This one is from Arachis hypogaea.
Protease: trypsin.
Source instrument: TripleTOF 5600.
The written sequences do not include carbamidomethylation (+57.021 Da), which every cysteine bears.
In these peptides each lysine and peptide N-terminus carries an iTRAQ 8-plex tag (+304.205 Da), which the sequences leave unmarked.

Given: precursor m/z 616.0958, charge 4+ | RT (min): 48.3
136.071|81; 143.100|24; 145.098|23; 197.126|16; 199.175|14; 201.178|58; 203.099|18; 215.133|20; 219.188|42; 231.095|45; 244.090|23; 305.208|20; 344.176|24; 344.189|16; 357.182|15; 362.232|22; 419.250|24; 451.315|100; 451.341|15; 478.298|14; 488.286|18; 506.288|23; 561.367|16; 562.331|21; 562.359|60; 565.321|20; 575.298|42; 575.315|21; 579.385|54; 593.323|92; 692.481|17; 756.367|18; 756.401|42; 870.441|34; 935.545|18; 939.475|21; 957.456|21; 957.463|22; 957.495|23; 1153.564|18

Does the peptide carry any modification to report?
No.

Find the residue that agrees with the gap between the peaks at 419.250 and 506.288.
Here the gap is 87.038, a match for serine (S) with its residue mass of 87.032.

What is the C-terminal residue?
Lysine, written K.

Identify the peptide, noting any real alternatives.
GGSSYNSLTELIDQLQK
How sure: confident

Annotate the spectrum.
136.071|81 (n/a); 143.100|24 (n/a); 145.098|23 (n/a); 197.126|16 (n/a); 199.175|14 (n/a); 201.178|58 (n/a); 203.099|18 (n/a); 215.133|20 (n/a); 219.188|42 (n/a); 231.095|45 (TE internal); 244.090|23 (DQ internal); 305.208|20 (n/a); 344.176|24 (n/a); 344.189|16 (n/a); 357.182|15 (n/a); 362.232|22 (b1); 419.250|24 (b2); 451.315|100 (y1); 451.341|15 (n/a); 478.298|14 (a3); 488.286|18 (b3-H2O); 506.288|23 (b3); 561.367|16 (y2-H2O); 562.331|21 (n/a); 562.359|60 (y2-NH3); 565.321|20 (a4); 575.298|42 (n/a); 575.315|21 (b4-H2O); 579.385|54 (y2); 593.323|92 (b4); 692.481|17 (n/a); 756.367|18 (n/a); 756.401|42 (n/a); 870.441|34 (b6); 935.545|18 (y5); 939.475|21 (n/a); 957.456|21 (b7); 957.463|22 (n/a); 957.495|23 (n/a); 1153.564|18 (b9-H2O)

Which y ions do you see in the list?
y1, y2 and y5.